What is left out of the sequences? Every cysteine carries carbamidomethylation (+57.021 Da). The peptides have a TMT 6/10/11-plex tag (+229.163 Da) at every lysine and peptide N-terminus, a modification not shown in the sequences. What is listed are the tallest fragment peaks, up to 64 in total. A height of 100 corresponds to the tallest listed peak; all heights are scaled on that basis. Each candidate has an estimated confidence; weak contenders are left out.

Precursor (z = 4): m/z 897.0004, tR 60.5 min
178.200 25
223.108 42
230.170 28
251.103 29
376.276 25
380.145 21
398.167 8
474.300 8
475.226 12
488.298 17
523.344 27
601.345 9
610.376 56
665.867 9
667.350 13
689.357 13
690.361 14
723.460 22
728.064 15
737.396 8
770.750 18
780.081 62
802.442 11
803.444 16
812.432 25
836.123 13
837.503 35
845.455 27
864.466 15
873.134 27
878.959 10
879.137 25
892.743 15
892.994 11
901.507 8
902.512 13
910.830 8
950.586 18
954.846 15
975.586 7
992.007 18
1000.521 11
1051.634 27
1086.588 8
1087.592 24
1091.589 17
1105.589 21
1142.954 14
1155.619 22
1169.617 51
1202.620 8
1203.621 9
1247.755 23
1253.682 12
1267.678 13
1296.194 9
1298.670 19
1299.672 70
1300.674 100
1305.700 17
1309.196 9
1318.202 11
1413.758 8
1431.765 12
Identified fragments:
376.276  y1+ +K
523.344  y2+ +F
610.376  y3+ +S
723.460  y4+ +L
837.503  y5+ +N
950.586  y6+ +L
1051.634  y7+ +T
1247.755  y9+ +PV
1305.700  y21++
975.586  b5+
488.298  b5++
601.345  b7++ +PE
665.867  b8++ +E
1000.521  b14++
667.350  b14+++
1105.589  b16++ +PI
737.396  b16+++
1169.617  b17++ +Q
780.081  b17+++
812.432  b18+++ +P
1267.678  b19++ +V
845.455  b19+++
1318.202  b20++ +T
879.137  b20+++
1431.765  b22++ +LN
954.846  b22+++
878.959  b12-NH3++
992.007  b14-NH3++
1309.196  b20-H2O++
892.743  parent-NH3++++
230.170  tag ion
892.994  parent-NH3++++ 13C
Candidate: GETTKPEEGTERPEPIQPVTLNLSFK (confidence 99%)
Intensity explained: 52%
Bonds covered: 14 of 25
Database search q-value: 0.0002
Source protein: Selenocysteine-specific elongation factor (Eefsec, Q9JHW4)
Residues: 544-569
Taxon: Mus musculus

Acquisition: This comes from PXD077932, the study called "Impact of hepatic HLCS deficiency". Sample from Mus musculus. Experimental condition: run type: fraction series; material: liver; genotype: Hlcs floxed; time: 24 h fasted; tmt mix: eGFP-injected control and iCre-injected Hlcs liver knockout; fraction: 6. Digested with trypsin. Acquired on Orbitrap Fusion Lumos with HCD.